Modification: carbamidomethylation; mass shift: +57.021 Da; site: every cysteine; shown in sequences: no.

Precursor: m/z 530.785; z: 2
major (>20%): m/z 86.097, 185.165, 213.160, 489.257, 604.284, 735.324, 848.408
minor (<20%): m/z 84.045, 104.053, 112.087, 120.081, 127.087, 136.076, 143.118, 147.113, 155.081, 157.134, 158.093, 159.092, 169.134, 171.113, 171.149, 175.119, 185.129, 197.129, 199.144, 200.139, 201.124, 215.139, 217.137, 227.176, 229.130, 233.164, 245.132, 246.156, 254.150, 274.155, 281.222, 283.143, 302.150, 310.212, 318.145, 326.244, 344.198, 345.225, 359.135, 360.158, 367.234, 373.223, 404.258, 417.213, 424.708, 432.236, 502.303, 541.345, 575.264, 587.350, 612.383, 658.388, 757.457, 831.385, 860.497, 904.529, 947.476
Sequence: LVLMDGWAR
Confidence in the match: 0.99
Lower-ranked matches: none
Elemental formula: C48H77N13O12S; Calculated monoisotopic mass: 1059.5535 Da; Matched intensity: 80%; Cleavages seen: 8 of 8; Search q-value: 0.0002; Measured neutral mass: 1059.555 Da; Residues the ladder does not order: none
Labelled peaks:
| m/z | ion |
|---|---|
| 86.097 | immonium L/I |
| 104.053 | immonium M |
| 112.087 | immonium R-NH3 |
| 158.093 | y1-NH3+ |
| 159.092 | immonium W |
| 175.119 | y1+ |
| 185.165 | a2+ |
| 213.160 | b2+ |
| 229.130 | y2-NH3+ |
| 245.132 | y4++ |
| 246.156 | y2+ |
| 326.244 | b3+ |
| 344.198 | int. VLM |
| 359.135 | int. DGW |
| 360.158 | int. LMD |
| 424.708 | y7++ |
| 432.236 | y3+ |
| 489.257 | y4+ |
| 604.284 | y5+ |
| 735.324 | y6+ |
| 831.385 | y7-NH3+ |
| 848.408 | y7+ |
| 947.476 | y8+ |

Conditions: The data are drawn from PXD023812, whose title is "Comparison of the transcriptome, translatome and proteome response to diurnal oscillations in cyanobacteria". The material is from Synechocystis sp. PCC 6803 substr. GT-I. Recorded for this sample: strain: PCC 6803 substrain GT-I; material: cells; medium: BG-11; setting: turbidostat photobioreactor, artificial day-night light regime, 7% CO2. Proteolysis: trypsin. Measured on Q Exactive HF (HCD).